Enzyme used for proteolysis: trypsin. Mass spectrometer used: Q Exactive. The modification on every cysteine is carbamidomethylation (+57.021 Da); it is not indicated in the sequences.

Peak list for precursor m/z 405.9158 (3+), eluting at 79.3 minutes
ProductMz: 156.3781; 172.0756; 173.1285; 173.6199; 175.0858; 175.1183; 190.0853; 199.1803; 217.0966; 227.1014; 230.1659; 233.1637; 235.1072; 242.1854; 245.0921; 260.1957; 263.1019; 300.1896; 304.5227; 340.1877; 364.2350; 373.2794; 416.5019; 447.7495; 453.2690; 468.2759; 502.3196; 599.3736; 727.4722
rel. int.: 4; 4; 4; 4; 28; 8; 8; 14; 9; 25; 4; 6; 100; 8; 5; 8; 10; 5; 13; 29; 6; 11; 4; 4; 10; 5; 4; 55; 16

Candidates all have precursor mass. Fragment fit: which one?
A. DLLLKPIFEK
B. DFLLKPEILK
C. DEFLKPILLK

Pick B, DFLLKPEILK.

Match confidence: 99%
Peak labels:
227.1014  PE internal
235.1072  a2
242.1854  y2-H2O
245.0921  b2-H2O
260.1957  y2
263.1019  b2
300.1896  y5²⁺
340.1877  PEI internal
364.2350  y6²⁺
373.2794  y3
453.2690  PEIL internal
468.2759  LKPE internal
502.3196  y4
599.3736  y5
727.4722  y6